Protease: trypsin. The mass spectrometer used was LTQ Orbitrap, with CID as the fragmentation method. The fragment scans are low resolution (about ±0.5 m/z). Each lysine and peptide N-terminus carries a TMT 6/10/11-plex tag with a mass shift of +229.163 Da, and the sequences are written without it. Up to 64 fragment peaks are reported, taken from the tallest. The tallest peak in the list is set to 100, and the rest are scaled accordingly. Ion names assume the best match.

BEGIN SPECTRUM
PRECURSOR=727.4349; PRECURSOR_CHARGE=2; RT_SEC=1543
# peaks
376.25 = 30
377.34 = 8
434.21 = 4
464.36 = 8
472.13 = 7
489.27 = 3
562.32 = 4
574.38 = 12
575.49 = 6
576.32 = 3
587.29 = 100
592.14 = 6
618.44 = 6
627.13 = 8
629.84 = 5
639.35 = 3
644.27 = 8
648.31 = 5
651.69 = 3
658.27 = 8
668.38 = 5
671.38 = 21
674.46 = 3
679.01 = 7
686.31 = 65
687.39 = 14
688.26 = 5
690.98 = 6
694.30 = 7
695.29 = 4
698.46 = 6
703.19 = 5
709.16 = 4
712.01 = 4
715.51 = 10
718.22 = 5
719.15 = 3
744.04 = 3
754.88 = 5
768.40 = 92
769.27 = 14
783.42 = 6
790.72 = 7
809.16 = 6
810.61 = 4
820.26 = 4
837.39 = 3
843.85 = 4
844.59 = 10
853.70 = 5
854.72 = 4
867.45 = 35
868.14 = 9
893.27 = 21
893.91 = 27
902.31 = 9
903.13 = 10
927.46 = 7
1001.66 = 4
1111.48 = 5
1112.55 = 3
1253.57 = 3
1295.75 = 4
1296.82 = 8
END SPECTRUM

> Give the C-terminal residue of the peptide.
K (lysine).

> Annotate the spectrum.
y(1) 376.25 | y(3) 574.38 | y(4) 671.38 | y(5) 768.40 | y(6) 867.45 | y(6)++ 434.21 | y(8) 1111.48 | b(2) 472.13 | b(3) 587.29 | b(4) 686.31 | b(5) 783.42 | b(4)-H2O 668.38 | a(4) 658.27 | y(1) M+1 377.34 | b(4) M+1 687.39 | y(5) M+1 769.27 | y(8) M+1 1112.55

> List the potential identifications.
IEDVPPPTK
P(correct): 0.99

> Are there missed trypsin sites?
No site was missed.

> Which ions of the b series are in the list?
b2, b3, b4 and b5.